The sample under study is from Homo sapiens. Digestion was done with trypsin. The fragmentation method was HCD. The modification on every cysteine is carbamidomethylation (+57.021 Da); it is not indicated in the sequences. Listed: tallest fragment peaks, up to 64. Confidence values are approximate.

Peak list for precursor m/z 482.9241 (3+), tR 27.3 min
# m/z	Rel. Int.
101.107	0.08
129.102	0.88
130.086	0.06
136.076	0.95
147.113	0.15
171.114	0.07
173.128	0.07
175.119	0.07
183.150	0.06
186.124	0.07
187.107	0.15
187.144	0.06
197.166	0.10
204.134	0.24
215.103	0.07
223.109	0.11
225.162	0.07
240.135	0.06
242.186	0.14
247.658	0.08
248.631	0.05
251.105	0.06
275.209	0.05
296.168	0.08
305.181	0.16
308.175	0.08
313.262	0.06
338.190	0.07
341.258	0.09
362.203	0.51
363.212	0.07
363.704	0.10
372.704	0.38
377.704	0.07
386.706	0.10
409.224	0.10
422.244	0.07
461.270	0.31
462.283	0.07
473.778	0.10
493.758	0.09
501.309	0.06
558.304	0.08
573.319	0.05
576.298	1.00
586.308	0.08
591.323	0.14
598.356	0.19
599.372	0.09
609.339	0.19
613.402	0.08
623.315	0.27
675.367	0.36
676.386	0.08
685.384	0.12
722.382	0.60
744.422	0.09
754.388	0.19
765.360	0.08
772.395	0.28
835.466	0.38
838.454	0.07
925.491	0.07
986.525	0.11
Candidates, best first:
1. [Acetyl]-KHTLSYVDVGTGK [99%]
Mods: acetylation on the N-terminus
Mass error: -0.7 ppm
Matched intensity: 61%
Neutral mass: 1445.750 Da
Residues whose order the peaks leave open: L4-S5
Fragment matches: 101.107 K immonium | 129.102 y1-H2O | 130.086 y1-NH3 | 136.076 Y immonium | 147.113 y1 | 171.114 b1 | 186.124 y2-H2O | 187.107 y2-NH3 | 204.134 y2 | 215.103 internal VD | 223.109 internal SY-CO | 251.105 internal SY | 296.168 b5-H2O++ | 305.181 y3 | 308.175 b2 | 338.190 y7++ | 362.203 y4 | 377.704 b6-H2O++ | 386.706 b6++ | 409.224 b3 | 461.270 y5 | 493.758 b8++ | 576.298 y6 | 591.323 b5-H2O | 609.339 b5 | 675.367 y7 | 754.388 b6-H2O | 772.395 b6